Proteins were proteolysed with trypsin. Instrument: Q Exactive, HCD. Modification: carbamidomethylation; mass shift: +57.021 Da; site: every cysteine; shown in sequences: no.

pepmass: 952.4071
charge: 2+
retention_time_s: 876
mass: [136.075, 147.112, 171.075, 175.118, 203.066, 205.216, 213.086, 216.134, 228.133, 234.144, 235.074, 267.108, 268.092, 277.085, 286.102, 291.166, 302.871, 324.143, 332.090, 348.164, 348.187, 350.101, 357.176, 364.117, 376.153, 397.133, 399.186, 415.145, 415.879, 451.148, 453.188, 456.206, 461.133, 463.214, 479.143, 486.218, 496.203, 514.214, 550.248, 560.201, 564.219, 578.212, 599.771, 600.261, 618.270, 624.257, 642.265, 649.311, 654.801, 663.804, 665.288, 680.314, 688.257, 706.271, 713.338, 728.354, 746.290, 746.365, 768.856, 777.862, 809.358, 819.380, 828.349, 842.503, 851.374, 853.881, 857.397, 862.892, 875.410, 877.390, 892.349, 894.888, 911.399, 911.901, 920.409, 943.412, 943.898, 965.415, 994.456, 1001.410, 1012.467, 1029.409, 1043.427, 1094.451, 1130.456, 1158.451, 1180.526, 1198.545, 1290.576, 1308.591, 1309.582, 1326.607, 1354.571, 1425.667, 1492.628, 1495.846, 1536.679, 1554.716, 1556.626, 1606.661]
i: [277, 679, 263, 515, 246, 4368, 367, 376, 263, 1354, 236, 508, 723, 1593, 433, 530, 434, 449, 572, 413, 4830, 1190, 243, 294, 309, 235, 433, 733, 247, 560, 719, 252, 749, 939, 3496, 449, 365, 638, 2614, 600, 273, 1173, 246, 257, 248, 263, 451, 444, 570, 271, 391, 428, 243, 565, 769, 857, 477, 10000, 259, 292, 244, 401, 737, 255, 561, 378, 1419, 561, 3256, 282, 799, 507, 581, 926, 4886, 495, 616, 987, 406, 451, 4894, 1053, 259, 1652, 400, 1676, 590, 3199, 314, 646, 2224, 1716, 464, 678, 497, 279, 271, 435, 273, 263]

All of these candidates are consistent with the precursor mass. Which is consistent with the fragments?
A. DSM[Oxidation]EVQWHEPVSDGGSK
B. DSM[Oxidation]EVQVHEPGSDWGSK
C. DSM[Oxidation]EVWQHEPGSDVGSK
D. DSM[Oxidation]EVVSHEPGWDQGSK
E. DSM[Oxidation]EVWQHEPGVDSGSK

Answer: A
Matched b and y ions stand at 30 for A, 19 for B, 22 for C, 15 for D and 22 for E.

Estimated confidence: 99%
Peak identities: {"y1": 147.112, "y2": 234.144, "y3": 291.166, "y4": 348.187, "y5": 463.214, "y6": 550.248, "y7": 649.311, "y8": 746.365, "y9": 875.410, "y10": 1012.467, "y11": 1198.545, "y11 2+": 599.771, "y12": 1326.607, "y12 2+": 663.804, "y13": 1425.667, "y13 2+": 713.338, "y14": 1554.716, "y14 2+": 777.862, "y15 2+": 851.374, "y16 2+": 894.888, "b2": 203.066, "b3": 350.101, "b4": 479.143, "b5": 578.212, "b6": 706.271, "b7": 892.349, "b8": 1029.409, "b9": 1158.451, "b11": 1354.571, "b13": 1556.626, "y2-H2O": 216.134, "y8-H2O": 728.354, "y9-H2O": 857.397, "y10-H2O": 994.456, "y11-H2O": 1180.526, "y12-H2O": 1308.591, "y12-NH3": 1309.582, "y12-H2O 2+": 654.801, "y14-H2O 2+": 768.856, "y15-CH4SO 2+": 819.380, "y16-CH4SO 2+": 862.892, "b3-CH4SO": 286.102, "b3-H2O": 332.090, "b4-CH4SO": 415.145, "b4-H2O": 461.133, "b5-CH4SO": 514.214, "b5-H2O": 560.201, "b6-H2O": 688.257, "b7-CH4SO": 828.349, "b8-CH4SO": 965.415, "b9-CH4SO": 1094.451, "b11-CH4SO": 1290.576, "b13-CH4SO": 1492.628, "a4": 451.148, "a8": 1001.410, "a9": 1130.456, "parent-CH4SO 2+": 920.409, "parent-H2O 2+": 943.412, "parent-NH3 2+": 943.898, "int VQ": 228.133, "int SM[Oxidation]": 235.074, "int HE": 267.108, "int M[Oxidation]E": 277.085, "int WH": 324.143, "int EVQ": 357.176, "int SM[Oxidation]E": 364.117, "int M[Oxidation]EV": 376.153, "int PVSD": 399.186, "int WHE": 453.188, "int PVSDG": 456.206}